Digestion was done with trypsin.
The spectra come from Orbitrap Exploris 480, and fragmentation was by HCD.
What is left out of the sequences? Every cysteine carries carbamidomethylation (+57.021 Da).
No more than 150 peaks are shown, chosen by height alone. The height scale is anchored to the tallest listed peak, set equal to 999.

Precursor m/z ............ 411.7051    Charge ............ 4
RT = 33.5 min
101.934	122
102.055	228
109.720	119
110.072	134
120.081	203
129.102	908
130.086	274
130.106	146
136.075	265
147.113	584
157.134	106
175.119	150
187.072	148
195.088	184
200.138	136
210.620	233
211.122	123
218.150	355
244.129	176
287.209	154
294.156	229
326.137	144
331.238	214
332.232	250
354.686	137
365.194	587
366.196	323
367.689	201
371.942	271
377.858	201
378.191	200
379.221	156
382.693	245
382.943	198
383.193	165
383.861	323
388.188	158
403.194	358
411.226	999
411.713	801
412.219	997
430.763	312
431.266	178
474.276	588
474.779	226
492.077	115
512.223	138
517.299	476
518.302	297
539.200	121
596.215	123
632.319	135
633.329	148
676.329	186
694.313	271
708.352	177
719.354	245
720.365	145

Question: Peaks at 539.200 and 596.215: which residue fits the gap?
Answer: The separation is 57.015, consistent with glycine (G) at residue mass 57.021.

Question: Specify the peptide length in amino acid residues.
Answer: Peptide length = 15 residues.

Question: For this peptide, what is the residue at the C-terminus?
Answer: Lysine, i.e. K.

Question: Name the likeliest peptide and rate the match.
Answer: NM[Oxidation]YNGTSGTELKGKK
Posterior probability: 0.99

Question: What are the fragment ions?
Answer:
129.102  y1-H2O+
474.276  y9++
147.113  y1+
430.763  y8++
130.086  y1-NH3+
136.075  Imm-Y
332.232  y3+
102.055  Imm-E
474.779  y9++ M+1
431.266  y8++ M+1
287.209  y5++
130.106  y1-H2O+ M+1
596.215  b5+
539.200  b4+
Another precursor seems to contribute: GHVAM[Oxidation]SDGEIAK [z=3] - b2+ 195.088, y2+ 218.150, b3+ 294.156, y3+ 331.238, b4+ 365.194, y5+ 517.299, y7+ 719.354